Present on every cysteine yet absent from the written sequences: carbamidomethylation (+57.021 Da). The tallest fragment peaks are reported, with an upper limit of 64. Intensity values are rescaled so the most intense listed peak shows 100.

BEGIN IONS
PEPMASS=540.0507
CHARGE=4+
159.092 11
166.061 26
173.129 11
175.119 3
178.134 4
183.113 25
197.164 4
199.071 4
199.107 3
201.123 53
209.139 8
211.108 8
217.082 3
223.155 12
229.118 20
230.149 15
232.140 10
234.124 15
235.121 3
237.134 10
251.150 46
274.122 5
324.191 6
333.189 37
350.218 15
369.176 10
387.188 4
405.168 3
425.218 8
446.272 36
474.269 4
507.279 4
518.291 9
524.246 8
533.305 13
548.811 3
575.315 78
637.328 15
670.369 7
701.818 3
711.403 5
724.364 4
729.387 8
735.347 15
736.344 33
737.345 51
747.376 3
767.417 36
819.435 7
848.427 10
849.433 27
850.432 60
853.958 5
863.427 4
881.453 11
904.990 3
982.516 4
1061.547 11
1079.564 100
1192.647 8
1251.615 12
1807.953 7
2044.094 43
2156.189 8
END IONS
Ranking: {"IHVTADVTKIPTNPHTVWK": "firm"}
Monoisotopic mass: 2156.1742 Da
Mass error: -0.2 ppm
Matched intensity: 39%
Bonds covered: 14 of 18
Protein's organism: Nematostella vectensis
Peak annotations: 333.189: y2 +WK, 533.305: y4 +TV, 670.369: y5 +H, 767.417: y6 +P, 881.453: y7 +N, 982.516: y8 +T, 1079.564: y9 +P, 1192.647: y10 +I, 711.403: y12++ +TK, 853.958: y15++ +ADV, 1807.953: y16 +T, 2044.094: y18 +HV, 251.150: b2 +IH, 350.218: b3 +V, 637.328: b6 +TAD, 1061.547: y9-H2O, 819.435: b8-H2O, 474.269: b9-H2O++, 223.155: a2, 387.188: int VTAD, 159.092: imm W

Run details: Sample organism: Nematostella vectensis. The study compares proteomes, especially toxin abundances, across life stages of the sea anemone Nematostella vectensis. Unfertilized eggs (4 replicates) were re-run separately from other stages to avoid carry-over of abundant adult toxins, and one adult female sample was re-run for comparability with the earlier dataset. The digest was prepared with trypsin. Instrument: Q Exactive. The software merged each recognised isotope cluster into one peak at charge 1.